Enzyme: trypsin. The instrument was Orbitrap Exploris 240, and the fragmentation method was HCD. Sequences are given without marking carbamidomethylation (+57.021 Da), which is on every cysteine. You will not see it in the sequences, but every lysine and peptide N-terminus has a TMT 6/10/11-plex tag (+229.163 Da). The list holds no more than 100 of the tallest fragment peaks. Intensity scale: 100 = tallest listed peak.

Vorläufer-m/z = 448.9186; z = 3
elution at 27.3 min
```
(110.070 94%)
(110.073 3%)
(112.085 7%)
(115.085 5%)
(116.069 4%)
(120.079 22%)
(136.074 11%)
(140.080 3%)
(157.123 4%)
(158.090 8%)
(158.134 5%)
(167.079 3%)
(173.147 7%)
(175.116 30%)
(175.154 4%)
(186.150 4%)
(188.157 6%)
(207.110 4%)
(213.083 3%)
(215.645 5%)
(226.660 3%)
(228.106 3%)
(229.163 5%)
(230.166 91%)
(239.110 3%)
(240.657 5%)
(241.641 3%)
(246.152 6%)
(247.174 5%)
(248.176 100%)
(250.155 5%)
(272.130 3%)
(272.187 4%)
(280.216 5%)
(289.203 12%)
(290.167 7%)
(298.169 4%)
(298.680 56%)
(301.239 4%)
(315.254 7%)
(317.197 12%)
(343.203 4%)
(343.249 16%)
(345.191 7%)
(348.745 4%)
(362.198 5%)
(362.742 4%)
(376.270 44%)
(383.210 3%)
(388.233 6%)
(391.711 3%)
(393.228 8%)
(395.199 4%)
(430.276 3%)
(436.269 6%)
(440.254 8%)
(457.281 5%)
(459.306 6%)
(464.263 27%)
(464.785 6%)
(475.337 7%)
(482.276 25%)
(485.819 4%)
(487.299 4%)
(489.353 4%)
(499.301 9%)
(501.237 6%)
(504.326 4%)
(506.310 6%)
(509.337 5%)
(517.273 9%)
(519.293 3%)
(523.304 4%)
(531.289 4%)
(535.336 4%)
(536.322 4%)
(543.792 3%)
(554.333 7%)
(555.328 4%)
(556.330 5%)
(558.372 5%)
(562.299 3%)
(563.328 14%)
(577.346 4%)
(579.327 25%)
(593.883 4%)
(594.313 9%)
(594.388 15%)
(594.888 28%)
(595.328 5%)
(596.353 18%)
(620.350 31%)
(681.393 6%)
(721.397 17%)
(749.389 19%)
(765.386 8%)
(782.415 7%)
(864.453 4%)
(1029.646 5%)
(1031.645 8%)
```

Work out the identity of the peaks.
{"imm(R-NH3)": 112.085, "imm(F)": 120.079, "y(1)-NH3": 158.090, "y(1)": 175.116, "tag ion": 230.166, "y(4)-NH3 2+": 241.641, "y(2)": 246.152, "y(4) 2+": 250.155, "a(1)": 289.203, "y(5)-NH3 2+": 290.167, "y(5) 2+": 298.680, "b(1)": 317.197, "y(7) 2+": 391.711, "a(2)": 436.269, "b(2)": 464.263, "y(4)-NH3": 482.276, "y(4)": 499.301, "a(3)": 535.336, "b(3)": 563.328, "y(5)-NH3": 579.327, "y(5)": 596.353, "b(4)": 620.350, "a(5)": 721.397, "b(5)": 749.389, "y(7)-NH3": 765.386, "y(7)": 782.415, "y(8)-NH3": 864.453}

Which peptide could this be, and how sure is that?
SFVGEPPRAR
Certainty: 0.99

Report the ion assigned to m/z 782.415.
m/z 782.415 represents y(7), namely the last 7 residues (GEPPRAR), charge 1+.